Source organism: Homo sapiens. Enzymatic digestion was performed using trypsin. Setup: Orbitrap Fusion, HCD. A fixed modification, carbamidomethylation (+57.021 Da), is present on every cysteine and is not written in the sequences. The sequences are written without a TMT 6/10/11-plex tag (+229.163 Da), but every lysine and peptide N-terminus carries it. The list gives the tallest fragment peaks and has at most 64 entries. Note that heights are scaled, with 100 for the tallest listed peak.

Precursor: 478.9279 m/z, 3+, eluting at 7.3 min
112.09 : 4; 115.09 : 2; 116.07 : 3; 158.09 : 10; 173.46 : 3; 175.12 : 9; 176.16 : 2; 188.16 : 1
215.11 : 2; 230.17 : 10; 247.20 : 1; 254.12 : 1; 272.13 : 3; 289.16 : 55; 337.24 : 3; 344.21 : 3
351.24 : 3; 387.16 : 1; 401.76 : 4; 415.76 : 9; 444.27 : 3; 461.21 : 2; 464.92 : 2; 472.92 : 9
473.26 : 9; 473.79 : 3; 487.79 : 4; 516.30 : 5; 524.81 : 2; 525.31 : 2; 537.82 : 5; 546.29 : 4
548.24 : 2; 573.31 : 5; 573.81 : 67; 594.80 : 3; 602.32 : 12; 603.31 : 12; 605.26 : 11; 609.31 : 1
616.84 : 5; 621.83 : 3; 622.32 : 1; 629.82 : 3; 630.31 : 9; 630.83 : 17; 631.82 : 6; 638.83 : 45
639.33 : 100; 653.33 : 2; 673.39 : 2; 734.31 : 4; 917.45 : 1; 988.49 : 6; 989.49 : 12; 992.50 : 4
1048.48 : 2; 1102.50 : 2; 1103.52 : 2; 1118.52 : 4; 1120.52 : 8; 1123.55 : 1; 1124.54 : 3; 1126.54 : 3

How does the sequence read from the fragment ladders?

Given a precursor m/z of 478.9279 and a charge of 3+, the neutral mass equals 1433.762 Da.

y series, read from the C-terminus, starting from water plus a proton (19.018):
y1 175.12: +156.10 = R
y? 289.16: +114.04 = a gap consistent with N, or G + G
y? 461.21: +172.05 = a gap that may be D + G (this step gives no order)
y? 548.24: +87.03 = S
y? 605.26: +57.02 = G
y? 734.31: +129.05 = E
Subtracting the last y ion from MH+: 700.46 = a gap that may be K(+229.16) + N, after taking off the terminal +229.16 (this step gives no order)

So far the sequence reads (700.46 Da)EGS(172.05 Da)(114.04 Da)R, with masses in place of the unread parts.

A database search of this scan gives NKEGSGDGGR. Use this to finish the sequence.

700.46 = (tmt)-NK(tmt) (calculated 700.464)
172.05 = GD (calculated 172.048)
114.04 = GG (calculated 114.043)
The peptide's calculated mass is 1433.763 Da.

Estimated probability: 0.99
Peak annotations:
112.09: immonium R-NH3
158.09: y1-NH3
175.12: y1
215.11: y2-NH3
230.17: whole tag
272.13: y3-NH3
289.16: y3
344.21: b1
351.24: b2²⁺
387.16: y4-NH3
415.76: b3²⁺
444.27: b4²⁺
461.21: y5
472.92: parent-H2O³⁺
473.26: parent-NH3³⁺
487.79: b5²⁺
516.30: b6²⁺
546.29: y9²⁺
548.24: y6
573.81: b7²⁺
602.32: b8²⁺
605.26: y7
621.83: b9-H2O²⁺
622.32: b9-NH3²⁺
630.83: b9²⁺
734.31: y8